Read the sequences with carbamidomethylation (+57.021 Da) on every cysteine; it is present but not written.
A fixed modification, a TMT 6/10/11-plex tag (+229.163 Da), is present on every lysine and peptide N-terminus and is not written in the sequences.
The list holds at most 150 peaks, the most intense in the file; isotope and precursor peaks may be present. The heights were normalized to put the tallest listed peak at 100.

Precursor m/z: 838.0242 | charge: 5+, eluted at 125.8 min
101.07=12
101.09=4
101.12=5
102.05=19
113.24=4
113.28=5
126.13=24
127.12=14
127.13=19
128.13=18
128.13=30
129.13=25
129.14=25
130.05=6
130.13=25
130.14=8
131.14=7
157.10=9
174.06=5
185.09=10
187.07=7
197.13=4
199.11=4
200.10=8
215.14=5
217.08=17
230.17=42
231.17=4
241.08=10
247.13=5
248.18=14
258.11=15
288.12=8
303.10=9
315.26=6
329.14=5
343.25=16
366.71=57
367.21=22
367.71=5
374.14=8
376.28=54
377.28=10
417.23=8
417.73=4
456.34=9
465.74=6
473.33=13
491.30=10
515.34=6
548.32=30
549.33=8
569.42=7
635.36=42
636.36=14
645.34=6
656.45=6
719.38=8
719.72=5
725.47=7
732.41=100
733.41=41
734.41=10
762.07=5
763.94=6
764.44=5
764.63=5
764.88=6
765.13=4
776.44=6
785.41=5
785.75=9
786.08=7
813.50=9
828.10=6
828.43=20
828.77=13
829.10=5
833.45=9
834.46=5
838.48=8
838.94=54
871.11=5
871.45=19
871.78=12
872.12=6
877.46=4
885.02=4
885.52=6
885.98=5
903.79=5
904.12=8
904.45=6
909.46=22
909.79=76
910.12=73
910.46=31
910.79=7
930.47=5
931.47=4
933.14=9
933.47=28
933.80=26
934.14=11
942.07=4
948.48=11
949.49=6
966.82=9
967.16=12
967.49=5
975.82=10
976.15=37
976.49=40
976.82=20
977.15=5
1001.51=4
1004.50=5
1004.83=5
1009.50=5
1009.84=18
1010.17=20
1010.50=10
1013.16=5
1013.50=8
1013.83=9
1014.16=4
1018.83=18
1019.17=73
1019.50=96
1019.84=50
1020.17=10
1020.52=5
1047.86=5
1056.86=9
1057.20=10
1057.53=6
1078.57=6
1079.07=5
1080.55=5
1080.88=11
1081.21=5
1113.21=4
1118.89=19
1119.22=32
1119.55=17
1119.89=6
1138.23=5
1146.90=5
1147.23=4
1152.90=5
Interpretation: ILISLATGNREEGGENRDQAQEDAQEIADTPSGDK
Posterior probability: 99%
Modified residues: only the fixed ones; Formula: C167[13C]8H287N49[15N]2O67; Theoretical neutral mass: 4185.0827 Da; Bonds covered: 19 of 34; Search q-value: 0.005; Precursor neutral mass: 4185.085 Da
Fragment ions:
101.07	immonium Q
102.05	immonium E
126.13	reporter
127.12	reporter
127.13	reporter
128.13	reporter
128.13	reporter
129.13	reporter
129.14	reporter
130.13	reporter
130.14	reporter
131.14	reporter
230.17	intact tag
231.17	intact tag 13C
288.12	internal-ADT
315.26	a1
329.14	internal-AQE
343.25	b1
366.71	y5++
367.21	y5++ 13C
367.71	y5++ 13C2
376.28	y1
377.28	y1 13C
417.23	y6++
417.73	y6++ 13C
456.34	b2
465.74	y7-H2O++
491.30	y2
548.32	y3
549.33	y3 13C
569.42	b3
635.36	y4
636.36	y4 13C
656.45	b4
732.41	y5
733.41	y5 13C
734.41	y5 13C2
763.94	b12++
764.44	b12++ 13C
785.41	b20+++
785.75	b20+++ 13C
786.08	b20+++ 13C2
828.10	b21+++
833.45	y6
834.46	y6 13C
871.11	b22+++
909.46	b23+++
930.47	y7-H2O
931.47	y7-H2O 13C
933.14	b24+++
933.47	b24+++ 13C
933.80	b24+++ 13C2
934.14	b24+++ 13C3
948.48	y7
949.49	y7 13C
975.82	b25+++
1001.51	y8-H2O
1018.83	b26+++

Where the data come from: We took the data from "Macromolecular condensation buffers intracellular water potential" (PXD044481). Source species: Mus musculus. Conditions of this sample: material: primary lung fibroblasts; tmt channels: control, hypoosmotic, hyperosmotic, low temperature, high temperature (duplicates) mixed in one run. Enzymatic digestion was performed using trypsin. Mass spectrometer Q Exactive, fragmentation HCD.